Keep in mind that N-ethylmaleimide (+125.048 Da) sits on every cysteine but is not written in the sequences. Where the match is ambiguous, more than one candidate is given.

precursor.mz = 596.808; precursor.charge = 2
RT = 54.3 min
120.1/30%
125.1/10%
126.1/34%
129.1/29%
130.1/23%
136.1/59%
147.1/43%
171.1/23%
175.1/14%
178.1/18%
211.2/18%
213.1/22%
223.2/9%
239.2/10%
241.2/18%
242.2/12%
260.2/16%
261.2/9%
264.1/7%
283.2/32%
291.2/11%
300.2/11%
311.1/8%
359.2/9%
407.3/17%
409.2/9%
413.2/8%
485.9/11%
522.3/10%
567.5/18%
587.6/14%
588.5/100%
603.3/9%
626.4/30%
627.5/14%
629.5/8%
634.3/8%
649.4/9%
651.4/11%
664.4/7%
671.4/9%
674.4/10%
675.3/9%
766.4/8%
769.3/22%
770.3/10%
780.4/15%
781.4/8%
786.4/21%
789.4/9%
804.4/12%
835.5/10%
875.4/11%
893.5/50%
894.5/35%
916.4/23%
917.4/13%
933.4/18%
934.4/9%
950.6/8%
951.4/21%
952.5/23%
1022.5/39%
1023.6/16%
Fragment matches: 147.1: y(1); 260.2: y(2); 407.3: y(3); 522.3: y(4); 651.4: y(5); 780.4: y(6); 893.5: y(7); 1022.5: y(8); 171.1: b(1); 300.2: b(2); 413.2: b(3); 671.4: b(5); 786.4: b(6); 933.4: b(7); 129.1: y(1)-H2O; 634.3: y(5)-NH3; 283.2: b(2)-NH3; 769.3: b(6)-NH3; 916.4: b(7)-NH3; 120.1: imm. F; 770.3: b(6)-NH3 iso1; 781.4: y(6) iso1; 894.5: y(7) iso1; 917.4: b(7)-NH3 iso1; 934.4: b(7) iso1; 1023.6: y(8) iso1
Peptide: [Acetyl]-KELEEDFIK [0.90]
Modifications: acetylation on the N-terminus
Formula: C54H85N11O19
Theoretical neutral mass: 1191.6023 Da
Bonds covered: 8 of 8
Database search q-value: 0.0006
Protein's organism: Homo sapiens
Neutral mass: 1191.601 Da
Order taken from the database: none

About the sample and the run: Species listed for the study: Homo sapiens and Mus musculus. In situ TCA precipitation, lysis with NEM thiol blocking, acetone re-precipitation, in-gel trypsin digestion; C18 nanoLC 130-min gradient, Orbitrap Fusion Lumos with FAIMS (-40/-55/-70 V), DDA with HCD and ion-trap MS2. Conditions of this sample: extract: in-gel tryptic digest. For digestion, trypsin was used. The peptide ions were fragmented by HCD; the mass spectrometer was Orbitrap Fusion Lumos. Fragment masses are of low resolution, good to about 0.5 m/z.